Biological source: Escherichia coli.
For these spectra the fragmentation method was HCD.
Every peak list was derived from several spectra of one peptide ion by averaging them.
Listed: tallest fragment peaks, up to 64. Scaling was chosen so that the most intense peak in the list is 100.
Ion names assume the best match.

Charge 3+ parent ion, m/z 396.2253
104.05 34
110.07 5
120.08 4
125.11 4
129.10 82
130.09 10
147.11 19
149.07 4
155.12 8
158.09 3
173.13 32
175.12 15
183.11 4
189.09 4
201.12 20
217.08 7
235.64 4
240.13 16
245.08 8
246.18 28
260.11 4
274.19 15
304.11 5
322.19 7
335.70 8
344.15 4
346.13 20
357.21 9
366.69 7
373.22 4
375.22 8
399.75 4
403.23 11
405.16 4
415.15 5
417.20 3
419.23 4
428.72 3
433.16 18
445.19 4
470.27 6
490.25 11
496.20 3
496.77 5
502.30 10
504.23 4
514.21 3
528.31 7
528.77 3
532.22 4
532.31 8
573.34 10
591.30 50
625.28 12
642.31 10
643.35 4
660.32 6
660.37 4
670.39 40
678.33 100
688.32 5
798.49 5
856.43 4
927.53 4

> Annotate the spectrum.
y1 +R (175.12) | y2 +V (274.19) | y3 +E (403.23) | y4 +V (502.30) | y5 +A (573.34) | y6 +P (670.39) | y6²⁺ (335.70) | y7 +K (798.49) | y7²⁺ (399.75) | y8 +E (927.53) | y9²⁺ +K (528.31) | y1-NH3 (158.09) | immonium M (104.05)

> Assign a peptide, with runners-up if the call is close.
MKEKPAVEVR (almost certain)

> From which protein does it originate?
Heat shock protein 15 (hslR, P0ACG8), residues 1 to 10.

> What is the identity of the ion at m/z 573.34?
That's y5 at m/z 573.34, in other words the last 5 residues (AVEVR), charge 1+.

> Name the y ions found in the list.
y1, y2, y3, y4, y5, y6, y7, y8 and y9.